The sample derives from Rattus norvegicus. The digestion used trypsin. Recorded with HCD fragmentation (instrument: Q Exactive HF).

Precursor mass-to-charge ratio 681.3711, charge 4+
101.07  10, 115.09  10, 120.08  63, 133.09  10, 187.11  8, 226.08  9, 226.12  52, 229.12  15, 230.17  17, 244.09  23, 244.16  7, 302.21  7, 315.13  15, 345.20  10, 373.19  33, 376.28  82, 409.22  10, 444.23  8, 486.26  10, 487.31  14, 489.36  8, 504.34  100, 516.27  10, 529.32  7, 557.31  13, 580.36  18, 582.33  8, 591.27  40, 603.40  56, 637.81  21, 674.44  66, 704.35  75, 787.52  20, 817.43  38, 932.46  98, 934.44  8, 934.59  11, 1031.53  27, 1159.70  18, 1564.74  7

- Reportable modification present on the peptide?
  Yes, the following: a TMT 6/10/11-plex tag on the N-terminus and a TMT 6/10/11-plex tag on K20.

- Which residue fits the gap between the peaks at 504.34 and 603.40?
  Observed difference: 99.06. Matching residue: valine (V). Residue mass: 99.07.

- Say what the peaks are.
  - y1, 376.28
- y2, 504.34
- y3, 603.40
- y3++, 302.21
- y4, 674.44
- y5, 787.52
- y6, 934.59
- y8, 1159.70
- y8++, 580.36
- b1, 345.20
- b3, 591.27
- b4, 704.35
- b5, 817.43
- b6, 932.46
- b7, 1031.53
- y2-NH3++, 244.16
- internal NE-H2O, 226.08
- internal PQ, 226.12
- internal DL, 229.12
- internal NE, 244.09
- internal NEA, 315.13
- internal PQF, 373.19
- internal FAPQ, 444.23
- internal PQFLA, 557.31
- immonium Q, 101.07
- immonium F, 120.08
- whole tag, 230.17

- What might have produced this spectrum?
  [TMT6plex]-DMDLIDVNEAFAPQFLAVQK[TMT6plex] [99%]

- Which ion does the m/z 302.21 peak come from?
  m/z 302.21 represents y3++, namely the last 3 residues (VQK), charge 2+.